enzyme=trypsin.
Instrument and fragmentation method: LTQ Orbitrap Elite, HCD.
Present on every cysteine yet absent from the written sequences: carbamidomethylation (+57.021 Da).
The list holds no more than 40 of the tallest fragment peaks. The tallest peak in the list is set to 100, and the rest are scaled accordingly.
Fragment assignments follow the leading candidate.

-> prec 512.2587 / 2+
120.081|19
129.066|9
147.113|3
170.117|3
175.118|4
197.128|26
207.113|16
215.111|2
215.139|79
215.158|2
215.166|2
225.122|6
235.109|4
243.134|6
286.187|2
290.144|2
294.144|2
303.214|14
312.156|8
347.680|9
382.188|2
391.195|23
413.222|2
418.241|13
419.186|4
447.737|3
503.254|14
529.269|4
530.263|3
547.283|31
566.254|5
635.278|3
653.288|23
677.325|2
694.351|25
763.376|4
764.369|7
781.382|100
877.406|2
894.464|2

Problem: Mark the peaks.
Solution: 147.113 y1, 303.214 y2, 418.241 y3, 547.283 y4, 694.351 y5, 347.680 y5 2+, 781.382 y6, 391.195 y6 2+, 894.464 y7, 447.737 y7 2+, 243.134 b2, 877.406 b7, 286.187 y2-NH3, 529.269 y4-H2O, 677.325 y5-NH3, 763.376 y6-H2O, 382.188 y6-H2O 2+, 225.122 b2-H2O, 312.156 b3-H2O, 215.139 a2, 503.254 p-H2O 2+, 207.113 int. SF-CO, 235.109 int. SF, 120.081 immonium F

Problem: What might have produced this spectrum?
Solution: EISFEDRK, 99%

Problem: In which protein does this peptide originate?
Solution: Filamin-A (FLNA, P21333), residues 2282 to 2289.

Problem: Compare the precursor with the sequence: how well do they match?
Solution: Calculation gives m/z 512.2589, hence an error of -0.4 ppm.

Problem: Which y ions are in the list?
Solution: y1, y2, y3, y4, y5, y6 and y7.

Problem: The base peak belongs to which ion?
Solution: Ion: y6. m/z: 781.382. Corresponds to the last 6 residues (SFEDRK), charge 1+.